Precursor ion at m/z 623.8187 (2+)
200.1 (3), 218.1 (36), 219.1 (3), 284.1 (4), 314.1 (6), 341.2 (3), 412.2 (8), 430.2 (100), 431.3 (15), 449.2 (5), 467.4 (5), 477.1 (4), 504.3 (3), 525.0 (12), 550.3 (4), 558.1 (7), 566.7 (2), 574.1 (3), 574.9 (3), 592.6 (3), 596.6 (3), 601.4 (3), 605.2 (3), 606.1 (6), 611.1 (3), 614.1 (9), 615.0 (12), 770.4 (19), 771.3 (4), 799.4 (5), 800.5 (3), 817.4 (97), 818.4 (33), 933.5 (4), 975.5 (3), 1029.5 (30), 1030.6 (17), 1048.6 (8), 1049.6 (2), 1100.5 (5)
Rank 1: VVDYPKDPDAK, very strong
Calculated mass: 1245.6241 Da | Share of listed intensity explained: 86% | Protein: Uncharacterized protein (Tb10.26.0585, Q389K3) | Protein positions: 110-120 | Precursor neutral mass: 1245.623 Da
Peak annotations:
218.1,y2
430.2,y4
770.4,y7
933.5,y8
467.4,y8^2
1048.6,y9
525.0,y9^2
314.1,b3
477.1,b4
817.4,b7
1029.5,b9
1100.5,b10
200.1,y2-H2O
412.2,y4-H2O
799.4,b7-H2O
449.2,a4
615.0,p-H2O^2
431.3,y4 iso1
771.3,y7 iso1
818.4,b7 iso1
1030.6,b9 iso1
1049.6,y9 iso1

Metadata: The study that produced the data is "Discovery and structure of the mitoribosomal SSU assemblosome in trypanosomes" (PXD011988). Species of origin: Trypanosoma brucei brucei TREU927. Experimental condition: strain: TREU927; material: affinity-purified mitoribosomal small subunit assembly intermediate. Protease: trypsin. The instrument in this experiment was LTQ Orbitrap Elite. The fragment scans are low resolution (about ±0.5 m/z).